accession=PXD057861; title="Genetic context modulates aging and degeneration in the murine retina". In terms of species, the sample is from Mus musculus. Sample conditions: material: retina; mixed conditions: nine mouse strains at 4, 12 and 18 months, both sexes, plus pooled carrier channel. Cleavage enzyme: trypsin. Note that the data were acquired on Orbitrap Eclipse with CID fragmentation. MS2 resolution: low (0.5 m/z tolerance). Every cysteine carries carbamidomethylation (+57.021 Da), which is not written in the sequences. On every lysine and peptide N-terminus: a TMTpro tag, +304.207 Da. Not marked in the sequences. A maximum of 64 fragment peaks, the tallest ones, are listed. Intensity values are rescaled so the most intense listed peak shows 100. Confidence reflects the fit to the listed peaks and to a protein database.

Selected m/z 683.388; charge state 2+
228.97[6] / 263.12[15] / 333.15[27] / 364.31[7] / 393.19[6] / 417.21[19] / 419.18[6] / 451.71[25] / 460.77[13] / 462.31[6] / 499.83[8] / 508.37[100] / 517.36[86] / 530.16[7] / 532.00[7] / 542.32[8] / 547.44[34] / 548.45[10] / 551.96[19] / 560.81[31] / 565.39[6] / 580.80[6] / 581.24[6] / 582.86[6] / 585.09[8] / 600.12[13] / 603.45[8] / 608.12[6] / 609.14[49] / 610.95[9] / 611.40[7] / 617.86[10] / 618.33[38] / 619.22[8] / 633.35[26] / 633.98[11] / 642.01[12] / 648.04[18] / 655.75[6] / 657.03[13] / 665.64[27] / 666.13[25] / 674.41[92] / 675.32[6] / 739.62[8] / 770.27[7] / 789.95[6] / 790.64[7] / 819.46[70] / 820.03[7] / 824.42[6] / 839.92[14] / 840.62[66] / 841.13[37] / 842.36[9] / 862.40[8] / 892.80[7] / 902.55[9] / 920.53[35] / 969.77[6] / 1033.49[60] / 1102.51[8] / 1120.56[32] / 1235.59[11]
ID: NLTWTLSNL (confidence 0.99)
Mods: only the fixed ones
Backbone bonds with an ion: 6 of 8
From protein: Importin subunit alpha-1 (Kpna2, P52293)
Protein's organism: Mus musculus
Stretches of unproven order: L2-T3, N8-L9
Explained peaks: 333.15 (y3) | 547.44 (y5) | 419.18 (b1) | 633.35 (b3) | 819.46 (b4) | 920.53 (b5) | 1033.49 (b6) | 1120.56 (b7) | 530.16 (y5-17) | 902.55 (b5-18) | 1102.51 (b7-18) | 674.41 (prec-18(2+)) | 548.45 (y5+i)